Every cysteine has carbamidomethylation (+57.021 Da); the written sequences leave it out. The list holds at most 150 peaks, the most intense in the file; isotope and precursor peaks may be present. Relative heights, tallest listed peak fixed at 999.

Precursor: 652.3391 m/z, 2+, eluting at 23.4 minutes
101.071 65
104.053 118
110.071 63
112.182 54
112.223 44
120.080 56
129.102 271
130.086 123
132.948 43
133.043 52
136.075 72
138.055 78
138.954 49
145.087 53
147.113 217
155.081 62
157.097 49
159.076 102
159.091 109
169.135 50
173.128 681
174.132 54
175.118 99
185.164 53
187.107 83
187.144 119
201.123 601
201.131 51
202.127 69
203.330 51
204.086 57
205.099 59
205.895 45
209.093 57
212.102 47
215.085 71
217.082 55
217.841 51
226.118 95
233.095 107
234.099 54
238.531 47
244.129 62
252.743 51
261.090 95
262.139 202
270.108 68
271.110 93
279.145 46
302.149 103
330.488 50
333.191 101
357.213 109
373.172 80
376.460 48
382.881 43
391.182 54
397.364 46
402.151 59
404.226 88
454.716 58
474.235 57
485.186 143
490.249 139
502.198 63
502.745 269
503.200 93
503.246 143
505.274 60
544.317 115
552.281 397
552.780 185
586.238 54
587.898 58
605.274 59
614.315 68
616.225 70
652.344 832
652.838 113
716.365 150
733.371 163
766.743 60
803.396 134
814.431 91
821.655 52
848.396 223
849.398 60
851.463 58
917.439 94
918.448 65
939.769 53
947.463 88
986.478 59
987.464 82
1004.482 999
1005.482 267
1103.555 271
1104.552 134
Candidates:
* SLVGVDKDVEDK 0.99
Mods: none
Calculated mass: 1302.6667 Da
Mass error: -2.3 ppm
Explained intensity: 53%
Bond coverage: 10 of 11
Neutral mass: 1302.664 Da
Assignments: 129.102: y1-H2O, 130.086: y1-NH3, 147.113: y1, 157.097: int VG, 173.128: a2, 174.132: a2 isotope, 201.123: b2, 202.127: b2 isotope, 244.129: y2-H2O, 262.139: y2, 357.213: b4, 373.172: y3-H2O, 391.182: y3, 474.235: y8^2+, 490.249: y4, 502.745: y9^2+, 503.246: y9^2+ isotope, 552.281: y10^2+, 552.780: y10^2+ isotope, 605.274: y5, 733.371: y6, 814.431: b8, 848.396: y7, 849.398: y7 isotope, 947.463: y8, 986.478: y9-H2O, 987.464: y9-NH3, 1004.482: y9, 1005.482: y9 isotope, 1103.555: y10, 1104.552: y10 isotope

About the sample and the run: Sample origin: Actinia fragacea. Recorded for this sample: extract: SDT buffer protein extract, trypsin digest. The peptides result from digestion with trypsin. The instrument used was Q Exactive HF.